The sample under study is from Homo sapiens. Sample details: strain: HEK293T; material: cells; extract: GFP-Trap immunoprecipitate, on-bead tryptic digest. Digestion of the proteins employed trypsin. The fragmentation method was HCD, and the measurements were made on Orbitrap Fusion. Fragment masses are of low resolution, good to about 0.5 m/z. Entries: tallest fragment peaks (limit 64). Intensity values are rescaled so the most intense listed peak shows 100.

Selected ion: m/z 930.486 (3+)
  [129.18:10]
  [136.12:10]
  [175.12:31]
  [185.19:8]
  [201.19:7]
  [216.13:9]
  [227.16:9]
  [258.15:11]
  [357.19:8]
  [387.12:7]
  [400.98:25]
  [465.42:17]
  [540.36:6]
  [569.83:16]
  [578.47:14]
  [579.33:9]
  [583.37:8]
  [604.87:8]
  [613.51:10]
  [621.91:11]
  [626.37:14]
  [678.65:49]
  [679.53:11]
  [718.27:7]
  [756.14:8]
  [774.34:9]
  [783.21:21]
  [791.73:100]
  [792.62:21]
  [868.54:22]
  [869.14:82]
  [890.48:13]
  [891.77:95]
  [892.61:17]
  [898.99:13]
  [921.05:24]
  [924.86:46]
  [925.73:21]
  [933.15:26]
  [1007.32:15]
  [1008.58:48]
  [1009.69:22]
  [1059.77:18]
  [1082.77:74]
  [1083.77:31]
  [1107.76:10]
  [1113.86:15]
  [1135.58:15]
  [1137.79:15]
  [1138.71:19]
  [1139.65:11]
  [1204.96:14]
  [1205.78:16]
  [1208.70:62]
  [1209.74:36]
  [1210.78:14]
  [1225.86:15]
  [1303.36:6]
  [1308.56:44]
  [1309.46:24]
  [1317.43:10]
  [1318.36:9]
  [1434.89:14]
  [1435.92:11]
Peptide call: GEAVLRPGLDAEPELSPEEQRVLER
Confidence in the match: very strong
Chemical formula: C119H197N35O42
Calculated mass: 2788.4355 Da
Matched intensity: 58%
Measured neutral mass: 2788.436 Da
Order taken from the database: G1-E2, L5-R6, P7-D10, P13-E14, P17-E18, V22-E24
Peak identities:
791.73 y13(2+)
891.77 y15(2+)
1082.77 y19(2+)
1208.70 b12
678.65 y11(2+)
1008.58 b10
924.86 precursor-H2O(3+)
1308.56 b24(2+)
1209.74 b12 isotope
175.12 y1
400.98 y6(2+)
868.54 y23(3+)
1009.69 b10 isotope
1059.77 b20(2+)
465.42 y7(2+)
1137.79 b21(2+)
578.47 y9(2+)
626.37 b6
1434.89 b14
258.15 b3
621.91 y10(2+)
1435.92 b14 isotope
774.34 b15(2+) or y20(3+)
604.87 b12(2+)
357.19 b4
718.27 b14(2+)
540.36 b11(2+)